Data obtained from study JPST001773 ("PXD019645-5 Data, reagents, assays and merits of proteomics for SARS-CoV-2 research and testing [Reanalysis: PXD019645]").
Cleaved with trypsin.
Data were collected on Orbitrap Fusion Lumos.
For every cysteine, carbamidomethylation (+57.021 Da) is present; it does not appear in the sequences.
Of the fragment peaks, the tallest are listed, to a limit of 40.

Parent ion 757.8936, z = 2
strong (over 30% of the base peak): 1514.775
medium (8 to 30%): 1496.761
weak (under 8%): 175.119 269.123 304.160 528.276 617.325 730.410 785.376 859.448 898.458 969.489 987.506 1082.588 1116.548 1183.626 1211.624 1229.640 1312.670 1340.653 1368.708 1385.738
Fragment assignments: y1 at 175.12; b2-NH3 at 269.12; y2 at 304.16; b4 at 528.28; y5 at 617.33; y6 at 730.41; b6 at 785.38; y7 at 859.45; b7 at 898.46; b8 at 969.49; y8 at 987.51; b9 at 1082.59; y9 at 1116.55; a10 at 1183.63; b10 at 1211.62; y10 at 1229.64; a11 at 1312.67; b11 at 1340.65; y11-NH3 at 1368.71; y11 at 1385.74; parent at 1514.78
Suggested sequence: ERLEQELALEER, firm
Formula: C63H107N19O24 | Monoisotopic mass: 1513.7736 Da | Error: -0.7 ppm | Matched intensity: 93% | Bond coverage: 11 of 11 | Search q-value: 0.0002